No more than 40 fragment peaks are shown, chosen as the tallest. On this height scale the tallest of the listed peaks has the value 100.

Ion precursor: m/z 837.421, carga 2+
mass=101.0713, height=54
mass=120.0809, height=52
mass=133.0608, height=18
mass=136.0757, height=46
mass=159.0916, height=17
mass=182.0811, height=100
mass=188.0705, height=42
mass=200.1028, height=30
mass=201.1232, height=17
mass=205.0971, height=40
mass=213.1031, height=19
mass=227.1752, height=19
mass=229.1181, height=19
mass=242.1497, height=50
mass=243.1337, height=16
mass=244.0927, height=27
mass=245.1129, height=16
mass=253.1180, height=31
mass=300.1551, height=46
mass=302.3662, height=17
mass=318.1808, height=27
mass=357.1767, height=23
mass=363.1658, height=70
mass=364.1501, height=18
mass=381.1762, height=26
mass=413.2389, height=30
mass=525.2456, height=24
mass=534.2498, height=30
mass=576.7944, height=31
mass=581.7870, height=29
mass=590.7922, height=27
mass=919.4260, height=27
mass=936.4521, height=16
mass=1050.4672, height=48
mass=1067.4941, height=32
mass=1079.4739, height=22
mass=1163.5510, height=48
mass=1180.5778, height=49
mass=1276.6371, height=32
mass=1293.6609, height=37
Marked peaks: 182.0811 [y1] | 253.1180 [y2] | 381.1762 [y3] | 244.0927 [b2] | 357.1767 [b3] | 936.4521 [b8] | 1067.4941 [b9] | 534.2498 [b9^2+] | 1180.5778 [b10] | 590.7922 [b10^2+] | 1293.6609 [b11] | 363.1658 [y3-H2O] | 364.1501 [y3-NH3] | 919.4260 [b8-NH3] | 1050.4672 [b9-NH3] | 525.2456 [b9-H2O^2+] | 1163.5510 [b10-NH3] | 581.7870 [b10-H2O^2+] | 1276.6371 [b11-NH3] | 101.0713 [a1] | 200.1028 [internal QA] | 201.1232 [internal LS] | 227.1752 [internal LI] | 229.1181 [internal DL] | 242.1497 [internal QL] | 136.0757 [imm. Y]
Best hit: QDLSQLHNMLIQAY (very strong)
PTMs: none | Theoretical neutral mass: 1672.8243 Da | Intensity explained: 70% | Cleavages seen: 8 of 13 | Precursor neutral mass: 1672.827 Da | Termini: one end was not made by the enzyme

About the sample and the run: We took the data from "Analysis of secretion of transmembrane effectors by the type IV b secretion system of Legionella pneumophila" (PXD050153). The sample was obtained from Legionella pneumophila. Protease for the digest: trypsin. The mass spectrometer used was Q Exactive, with HCD as the fragmentation method.